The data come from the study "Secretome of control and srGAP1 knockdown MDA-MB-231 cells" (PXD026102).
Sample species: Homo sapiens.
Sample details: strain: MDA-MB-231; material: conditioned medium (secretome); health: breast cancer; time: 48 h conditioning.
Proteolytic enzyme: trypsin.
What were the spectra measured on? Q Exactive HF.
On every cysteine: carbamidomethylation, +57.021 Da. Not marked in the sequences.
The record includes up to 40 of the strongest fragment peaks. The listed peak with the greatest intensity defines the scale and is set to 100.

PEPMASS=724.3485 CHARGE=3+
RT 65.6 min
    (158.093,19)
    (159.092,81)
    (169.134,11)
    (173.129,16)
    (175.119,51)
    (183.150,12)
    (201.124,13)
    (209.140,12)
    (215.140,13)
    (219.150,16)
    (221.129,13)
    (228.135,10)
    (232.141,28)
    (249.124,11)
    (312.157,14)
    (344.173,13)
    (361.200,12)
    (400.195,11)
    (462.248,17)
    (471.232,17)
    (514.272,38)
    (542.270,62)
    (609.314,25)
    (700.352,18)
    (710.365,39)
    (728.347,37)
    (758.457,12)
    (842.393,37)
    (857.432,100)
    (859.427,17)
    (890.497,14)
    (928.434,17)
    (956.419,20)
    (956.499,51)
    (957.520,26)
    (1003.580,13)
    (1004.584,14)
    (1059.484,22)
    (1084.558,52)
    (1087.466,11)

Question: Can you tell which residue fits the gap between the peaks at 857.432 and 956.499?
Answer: Delta = 99.067; match: valine (V) (residue mass 99.068).

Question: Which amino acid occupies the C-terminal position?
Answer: It is arginine (R).

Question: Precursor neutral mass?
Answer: That works out to 2170.024 Da: (m/z − 1.00728) × 3.

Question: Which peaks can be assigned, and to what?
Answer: y_1 +R (175.119) | y_2 +W (361.200) | y_3 +T (462.248) | y_4 +F (609.314) | y_5 +T (710.365) | y_6 +F (857.432) | y_7 +V (956.499) | y_8 +Q (1084.558) | b_4 (400.195) | b_5 +A (471.232) | b_6 +A (542.270) | b_7 +W (728.347) | b_8 +N (842.393) | b_10 +NM (1087.466) | y_1-NH3 (158.093) | y_2-NH3 (344.173) | a_6 (514.272) | a_7 (700.352) | a_10 (1059.484) | FT-CO internal (221.129) | QV internal (228.135) | FT internal (249.124) | imm(W) (159.092)

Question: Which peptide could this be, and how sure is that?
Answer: GRGEAAWNNMQVFTFTWR
How sure: 99%
Runners-up: none found